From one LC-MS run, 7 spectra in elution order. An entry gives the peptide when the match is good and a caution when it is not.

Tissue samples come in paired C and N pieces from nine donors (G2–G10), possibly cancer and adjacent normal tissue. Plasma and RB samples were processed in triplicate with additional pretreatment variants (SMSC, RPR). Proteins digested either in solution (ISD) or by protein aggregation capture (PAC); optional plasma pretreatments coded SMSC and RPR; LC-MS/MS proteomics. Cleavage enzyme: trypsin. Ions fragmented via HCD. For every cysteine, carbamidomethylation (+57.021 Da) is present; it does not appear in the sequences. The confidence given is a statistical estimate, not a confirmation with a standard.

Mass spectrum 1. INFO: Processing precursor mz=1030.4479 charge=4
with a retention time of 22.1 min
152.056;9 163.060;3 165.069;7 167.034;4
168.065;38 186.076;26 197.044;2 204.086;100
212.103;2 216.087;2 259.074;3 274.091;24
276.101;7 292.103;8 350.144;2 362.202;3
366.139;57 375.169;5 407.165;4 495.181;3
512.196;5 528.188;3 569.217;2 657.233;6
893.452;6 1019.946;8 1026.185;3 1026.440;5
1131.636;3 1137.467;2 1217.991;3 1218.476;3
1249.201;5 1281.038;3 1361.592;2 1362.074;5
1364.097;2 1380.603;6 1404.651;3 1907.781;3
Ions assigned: 1019.946 (y19(2+)), 276.101 (b2), 375.169 (b3), 1026.440 (p-NH3(4+) isotope), 259.074 (b2-NH3), 362.202 (y4), 1026.185 (p-NH3(4+)), 212.103 (b2-CH4SO)
Top hit: M(ox)QVDQEEPHVEEQQQQTPAENKAESEEM(ox)ETSQAGSK (tentative, 60%)

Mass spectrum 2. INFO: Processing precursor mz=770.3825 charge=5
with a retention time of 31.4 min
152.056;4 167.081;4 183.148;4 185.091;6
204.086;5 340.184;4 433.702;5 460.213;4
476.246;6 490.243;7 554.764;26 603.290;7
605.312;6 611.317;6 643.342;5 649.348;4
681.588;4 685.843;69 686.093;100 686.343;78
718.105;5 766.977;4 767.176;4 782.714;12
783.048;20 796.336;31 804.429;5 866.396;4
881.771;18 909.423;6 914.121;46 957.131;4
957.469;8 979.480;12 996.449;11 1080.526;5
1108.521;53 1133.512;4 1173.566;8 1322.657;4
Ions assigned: 1108.521 (b10), 914.121 (y26(3+)), 796.336 (y6), 554.764 (b10(2+)), 783.048 (y22(3+) isotope), 881.771 (y25(3+)), 782.714 (y22(3+)), 979.480 (b9), 996.449 (y8), 957.469 (y27(3+) isotope), 1173.566 (y22(2+)), 490.243 (b9(2+)), 603.290 (b11(2+)), 909.423 (y7), 185.091 (PS internal), 1080.526 (y20-H2O(2+)), 433.702 (b8(2+)), 167.081 (PS-H2O internal), 1322.657 (b26(2+)), 866.396 (b8), 340.184 (PLE internal), 766.977 (p-NH3(5+)), 460.213 (b4), 957.131 (y27(3+)), 767.176 (p-NH3(5+) isotope), 1133.512 (y9)
Top hit: TSDRPPDPLEPPSLPAERPGPPTPAAAHSIPYNSCR (good, 90%)

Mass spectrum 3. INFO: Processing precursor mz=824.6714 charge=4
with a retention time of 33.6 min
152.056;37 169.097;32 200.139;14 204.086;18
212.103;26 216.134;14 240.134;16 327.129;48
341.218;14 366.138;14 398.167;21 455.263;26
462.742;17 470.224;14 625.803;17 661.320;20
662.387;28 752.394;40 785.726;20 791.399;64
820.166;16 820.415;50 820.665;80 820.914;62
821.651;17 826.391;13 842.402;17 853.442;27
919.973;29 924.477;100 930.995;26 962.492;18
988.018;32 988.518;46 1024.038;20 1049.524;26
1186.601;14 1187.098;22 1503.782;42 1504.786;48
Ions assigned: 924.477 (b10), 820.665 (p-NH3(4+) isotope), 791.399 (y23(3+)), 820.914 (p-NH3(4+) 2nd isotope), 820.415 (p-NH3(4+)), 327.129 (PND internal), 1504.786 (y14 isotope), 988.518 (y19(2+) isotope), 1503.782 (y14), 752.394 (y14(2+)), 988.018 (y19(2+)), 169.097 (b2), 662.387 (y6), 853.442 (b9), 930.995 (y18(2+)), 1049.524 (y10), 212.103 (PN internal), 455.263 (b5), 1187.098 (b25-H2O(2+)), 398.167 (APND internal), 661.320 (b14(2+)), 962.492 (y9), 625.803 (b13(2+)), 462.742 (b10(2+)), 820.166 (p-H2O(4+)), 240.134 (b3), 200.139 (AK internal), 470.224 (PETAA internal), 1186.601 (y23(2+)), 216.134 (SK internal)
Top hit: APASKPETAAPNDANGTAKPPFLSGENPFATVK (good, 90%)

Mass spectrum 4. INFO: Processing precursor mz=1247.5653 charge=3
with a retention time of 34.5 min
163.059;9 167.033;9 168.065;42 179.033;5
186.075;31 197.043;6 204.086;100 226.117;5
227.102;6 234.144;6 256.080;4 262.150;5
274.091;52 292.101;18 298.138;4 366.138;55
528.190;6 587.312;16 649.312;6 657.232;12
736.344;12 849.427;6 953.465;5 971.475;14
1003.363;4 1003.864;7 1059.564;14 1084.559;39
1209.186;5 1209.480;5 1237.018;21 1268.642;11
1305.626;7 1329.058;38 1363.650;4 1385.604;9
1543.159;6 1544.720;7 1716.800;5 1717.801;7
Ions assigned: 1084.559 (b11), 1329.058 (y25(2+)), 1237.018 (y23(2+)), 971.475 (b10), 1059.564 (y11), 736.344 (y8), 1268.642 (b13), 1385.604 (y26(2+)), 234.144 (y2), 649.312 (y7), 849.427 (y9), 953.465 (b10-H2O)
Top hit: LPQSGSQSSVIPSPPEDDEEEDNDEPLLSGSGDVSK (tentative, 60%)

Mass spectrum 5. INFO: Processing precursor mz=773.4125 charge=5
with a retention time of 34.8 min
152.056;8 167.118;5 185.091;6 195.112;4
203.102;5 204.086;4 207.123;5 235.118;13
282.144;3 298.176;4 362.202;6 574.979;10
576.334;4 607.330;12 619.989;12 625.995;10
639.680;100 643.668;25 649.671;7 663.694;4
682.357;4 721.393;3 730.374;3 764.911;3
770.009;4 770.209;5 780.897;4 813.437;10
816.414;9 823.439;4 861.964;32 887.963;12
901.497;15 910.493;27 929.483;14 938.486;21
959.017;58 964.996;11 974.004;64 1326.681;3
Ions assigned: 639.680 (y18(3+)), 974.004 (b18(2+)), 959.017 (y18(2+)), 861.964 (y16(2+)), 910.493 (y17(2+)), 938.486 (b17(2+)), 901.497 (y8), 929.483 (b17-H2O(2+)), 235.118 (PH internal), 887.963 (b16(2+)), 607.330 (y17(3+)), 964.996 (b18-H2O(2+)), 574.979 (y16(3+)), 625.995 (b17(3+)), 813.437 (y15(2+)), 649.671 (b18(3+)), 185.091 (b2-H2O), 362.202 (y3), 203.102 (b2), 167.118 (PP-CO internal), 770.209 (p-NH3(5+) isotope), 207.123 (PH-CO internal), 298.176 (b3-H2O), 195.112 (PP internal), 576.334 (y5), 770.009 (p-NH3(5+)), 823.439 (b15(2+)), 282.144 (PPS internal), 721.393 (y13(2+)), 764.911 (y14(2+))
Top hit: TTIPHALLTWRPNSGETAPPPPSPVSEKPLDTISQK (good, 90%)

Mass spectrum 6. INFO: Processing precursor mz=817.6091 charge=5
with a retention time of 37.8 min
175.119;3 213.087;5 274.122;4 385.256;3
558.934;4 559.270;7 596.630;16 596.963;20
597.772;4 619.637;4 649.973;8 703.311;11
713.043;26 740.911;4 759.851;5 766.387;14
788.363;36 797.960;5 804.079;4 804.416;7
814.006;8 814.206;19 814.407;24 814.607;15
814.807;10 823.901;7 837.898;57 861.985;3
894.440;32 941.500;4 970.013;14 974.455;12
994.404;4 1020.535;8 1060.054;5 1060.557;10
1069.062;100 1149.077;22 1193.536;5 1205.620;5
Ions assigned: 1069.062 (y18(2+)), 837.898 (b17(2+)), 788.363 (b16(2+)), 894.440 (b18(2+)), 713.043 (y18(3+)), 814.407 (p-NH3(5+) isotope), 1149.077 (y19(2+)), 596.963 (b18(3+) isotope), 814.206 (p-NH3(5+)), 596.630 (b18(3+)), 814.607 (p-NH3(5+) 2nd isotope), 766.387 (y19(3+)), 970.013 (y16(2+)), 974.455 (b19(2+)), 703.311 (b14(2+)), 814.807 (p-NH3(5+) 3rd isotope), 1060.557 (y18-NH3(2+)), 814.006 (p-H2O(5+)), 649.973 (b19(3+)), 1020.535 (y17(2+)), 559.270 (b17(3+) isotope), 804.416 (y20(3+) isotope), 1193.536 (b12), 1060.054 (y18-H2O(2+)), 213.087 (PD internal), 759.851 (b15(2+)), 1205.620 (y20(2+)), 558.934 (b17(3+)), 274.122 (CL internal), 804.079 (y20(3+)), 740.911 (y12(2+)), 941.500 (y15(2+)), 385.256 (y3), 175.119 (y1)
Top hit: KAPDAGGCLHADPDLGVLCPTGCQLQEALLQQERPIR (good, 90%)

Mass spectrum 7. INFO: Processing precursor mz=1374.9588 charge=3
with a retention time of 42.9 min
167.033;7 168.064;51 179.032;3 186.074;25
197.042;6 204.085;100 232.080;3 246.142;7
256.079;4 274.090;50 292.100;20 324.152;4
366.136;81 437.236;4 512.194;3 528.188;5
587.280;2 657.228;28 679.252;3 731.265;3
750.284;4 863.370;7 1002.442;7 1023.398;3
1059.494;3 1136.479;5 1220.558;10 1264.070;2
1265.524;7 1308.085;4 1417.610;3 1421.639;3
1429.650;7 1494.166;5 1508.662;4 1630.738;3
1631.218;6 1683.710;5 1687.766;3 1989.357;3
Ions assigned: 1220.558 (y23(2+)), 1265.524 (b11), 1429.650 (y27(2+)), 863.370 (b8), 1002.442 (y19(2+)), 246.142 (y2), 1136.479 (b10), 1494.166 (y28(2+)), 1683.710 (b15), 750.284 (b7), 1023.398 (b9), 1630.738 (y30(2+)), 679.252 (b6), 1417.610 (y14), 1264.070 (y24(2+))
Top hit: ADDTFEALCIEPFSSPPELPDVM(ox)KPQDSGSSANEQAVQ (good, 90%)